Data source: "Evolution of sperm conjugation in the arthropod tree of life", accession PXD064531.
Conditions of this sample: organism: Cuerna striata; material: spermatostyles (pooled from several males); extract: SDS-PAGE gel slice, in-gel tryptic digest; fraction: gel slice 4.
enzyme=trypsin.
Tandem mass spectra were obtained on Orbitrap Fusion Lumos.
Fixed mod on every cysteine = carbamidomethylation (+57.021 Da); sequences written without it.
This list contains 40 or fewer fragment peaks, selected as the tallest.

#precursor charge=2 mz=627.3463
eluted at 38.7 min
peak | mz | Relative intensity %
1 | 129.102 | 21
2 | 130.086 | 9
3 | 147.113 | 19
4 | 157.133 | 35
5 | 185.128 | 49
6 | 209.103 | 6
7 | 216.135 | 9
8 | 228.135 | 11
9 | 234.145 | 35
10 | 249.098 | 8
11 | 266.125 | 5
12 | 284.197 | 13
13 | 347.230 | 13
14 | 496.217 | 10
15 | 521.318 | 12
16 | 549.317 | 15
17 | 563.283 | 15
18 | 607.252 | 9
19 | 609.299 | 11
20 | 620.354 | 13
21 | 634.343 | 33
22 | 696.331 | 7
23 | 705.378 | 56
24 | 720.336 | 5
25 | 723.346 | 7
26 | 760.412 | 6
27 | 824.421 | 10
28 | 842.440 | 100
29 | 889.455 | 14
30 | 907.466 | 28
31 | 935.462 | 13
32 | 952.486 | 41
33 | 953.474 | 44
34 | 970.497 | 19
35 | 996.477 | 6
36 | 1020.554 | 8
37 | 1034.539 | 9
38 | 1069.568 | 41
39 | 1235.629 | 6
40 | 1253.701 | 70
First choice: ALVQHAGTELSK
Assignment confidence: secure
Mods: none; Share of listed intensity explained: 79%; Observed mass: 1252.678 Da; Order not fixed by the main ion series: A1-L2, G7-E9
Interpreted peaks:
- 147.113: y(1) +K
- 234.145: y(2) +S
- 347.230: y(3) +L
- 634.343: y(6) +GTE
- 705.378: y(7) +A
- 842.440: y(8) +H
- 970.497: y(9) +Q
- 1069.568: y(10) +V
- 185.128: b(2) +AL
- 284.197: b(3) +V
- 549.317: b(5) +QH
- 620.354: b(6) +A
- 907.466: b(9) +GTE
- 1020.554: b(10) +L
- 129.102: y(1)-H2O
- 130.086: y(1)-NH3
- 216.135: y(2)-H2O
- 824.421: y(8)-H2O
- 952.486: y(9)-H2O
- 953.474: y(9)-NH3
- 760.412: b(8)-H2O
- 889.455: b(9)-H2O
- 157.133: a(2)
- 521.318: a(5)
- 209.103: int HA
- 228.135: int VQ
- 266.125: int QH